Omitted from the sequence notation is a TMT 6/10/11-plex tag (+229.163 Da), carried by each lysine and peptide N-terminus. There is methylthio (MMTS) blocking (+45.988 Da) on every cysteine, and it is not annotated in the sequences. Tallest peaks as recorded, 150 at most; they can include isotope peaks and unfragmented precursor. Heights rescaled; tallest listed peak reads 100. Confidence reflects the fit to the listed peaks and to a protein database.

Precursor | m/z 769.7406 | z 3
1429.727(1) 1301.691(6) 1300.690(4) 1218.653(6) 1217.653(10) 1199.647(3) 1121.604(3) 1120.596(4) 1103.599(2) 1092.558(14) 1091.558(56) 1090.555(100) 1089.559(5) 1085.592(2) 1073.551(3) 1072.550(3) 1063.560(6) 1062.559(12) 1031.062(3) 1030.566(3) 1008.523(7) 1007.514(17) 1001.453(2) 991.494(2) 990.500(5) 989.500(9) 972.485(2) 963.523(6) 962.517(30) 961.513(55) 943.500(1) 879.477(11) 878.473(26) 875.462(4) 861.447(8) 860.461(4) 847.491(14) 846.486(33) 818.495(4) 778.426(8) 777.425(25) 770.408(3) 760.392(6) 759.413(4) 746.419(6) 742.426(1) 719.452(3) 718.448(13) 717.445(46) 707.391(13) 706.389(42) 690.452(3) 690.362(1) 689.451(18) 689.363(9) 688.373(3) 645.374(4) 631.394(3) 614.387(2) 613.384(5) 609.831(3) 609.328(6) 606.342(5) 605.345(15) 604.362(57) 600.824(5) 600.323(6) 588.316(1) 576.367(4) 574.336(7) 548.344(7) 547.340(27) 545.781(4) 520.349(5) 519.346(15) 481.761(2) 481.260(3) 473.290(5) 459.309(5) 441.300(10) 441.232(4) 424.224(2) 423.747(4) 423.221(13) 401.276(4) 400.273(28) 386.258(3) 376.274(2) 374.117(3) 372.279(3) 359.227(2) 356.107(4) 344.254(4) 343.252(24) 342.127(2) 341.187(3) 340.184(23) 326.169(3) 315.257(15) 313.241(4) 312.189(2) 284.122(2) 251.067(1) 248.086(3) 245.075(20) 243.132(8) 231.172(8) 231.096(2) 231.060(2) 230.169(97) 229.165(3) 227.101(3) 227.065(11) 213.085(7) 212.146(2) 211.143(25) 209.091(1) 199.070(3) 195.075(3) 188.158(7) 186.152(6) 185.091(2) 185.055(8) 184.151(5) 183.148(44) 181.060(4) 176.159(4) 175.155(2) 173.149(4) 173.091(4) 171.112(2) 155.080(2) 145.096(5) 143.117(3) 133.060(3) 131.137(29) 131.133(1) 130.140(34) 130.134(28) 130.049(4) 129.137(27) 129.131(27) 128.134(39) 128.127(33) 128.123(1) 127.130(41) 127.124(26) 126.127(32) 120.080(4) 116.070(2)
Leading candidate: LGFGLEDEPLETATKDN, 0.99
Elemental formula: C96[13C]8H165N21[15N]2O35 | Calculated monoisotopic mass: 2306.2048 Da | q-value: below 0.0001 | From protein: Erlin-2 (Erlin2, B5DEH2) | Measured neutral mass: 2306.200 Da | Residues whose order the peaks leave open: none
Fragment assignments: 120.080 [imm. F] | 126.127 [reporter ion] | 127.124 [reporter ion] | 127.130 [reporter ion] | 128.123 [reporter ion] | 128.127 [reporter ion] | 128.134 [reporter ion] | 129.131 [reporter ion] | 129.137 [reporter ion] | 130.134 [reporter ion] | 130.140 [reporter ion] | 131.133 [reporter ion] | 131.137 [reporter ion] | 133.060 [y1] | 143.117 [int GL-28] | 145.096 [int TA-28] | 155.080 [int TA-18] | 171.112 [int GL] | 173.091 [int TA] | 183.148 [int PL-28] | 184.151 [int PL-28 M+1] | 209.091 [int EP-18] | 211.143 [int PL] | 212.146 [int PL M+1] | 213.085 [int ET-18] | 227.065 [int ED-18] | 227.101 [int EP] | 230.169 [intact tag] | 231.060 [y2-17] | 231.096 [int ET] | 231.172 [intact tag M+1] | 243.132 [int LE] | 245.075 [int ED] | 248.086 [y2] | 315.257 [a1] | 340.184 [int EPL] | 341.187 [int EPL M+1] | 342.127 [int DEP] | 343.252 [b1] | 344.254 [b1 M+1] | 356.107 [int EDE-18] | 372.279 [a2] | 374.117 [int EDE] | 400.273 [b2] | 401.276 [b2 M+1] | 441.232 [int PLET] | 441.300 [int TK-18] | 459.309 [int TK] | 473.290 [int KD] | 519.346 [a3] | 520.349 [a3 M+1] | 547.340 [b3] | 548.344 [b3 M+1] | 574.336 [int TKD] | 576.367 [a4] | 588.316 [y3-17] | 600.323 [y9-18^2] | 600.824 [y9-18^2 M+1] | 604.362 [b4] | 605.345 [y3] | 609.328 [y9^2] | 609.831 [y9^2 M+1] | 631.394 [int TATK] | 645.374 [int ATKD] | 688.373 [y4-18] | 689.363 [y4-17] | 689.451 [a5] | 690.362 [y4-17 M+1] | 690.452 [a5 M+1] | 706.389 [y4] | 707.391 [y4 M+1] | 717.445 [b5] | 718.448 [b5 M+1] | 719.452 [b5 M+2] | 759.413 [y5-18] | 760.392 [y5-17] | 777.425 [y5] | 778.426 [y5 M+1] | 818.495 [a6] | 846.486 [b6] | 847.491 [b6 M+1] | 860.461 [y6-18] | 861.447 [y6-17] | 878.473 [y6] | 879.477 [y6 M+1] | 943.500 [b7-18] | 961.513 [b7] | 962.517 [b7 M+1] | 963.523 [b7 M+2] | 989.500 [y7-18] | 990.500 [y7-18 M+1] | 1007.514 [y7] | 1008.523 [y7 M+1] | 1030.566 [b15^2] | 1031.062 [b15^2 M+1] | 1062.559 [a8] | 1063.560 [a8 M+1] | 1072.550 [b8-18] | 1073.551 [b8-18 M+1] | 1090.555 [b8] | 1091.558 [b8 M+1] | 1092.558 [b8 M+2] | 1120.596 [y8] | 1121.604 [y8 M+1] | 1199.647 [y9-18] | 1217.653 [y9] | 1218.653 [y9 M+1] | 1300.690 [b10] | 1429.727 [b11]

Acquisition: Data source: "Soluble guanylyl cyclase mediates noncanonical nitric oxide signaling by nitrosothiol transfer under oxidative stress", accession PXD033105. The study covers Mus musculus and Rattus norvegicus. The proteins had been digested by trypsin. Data were collected on Q Exactive HF.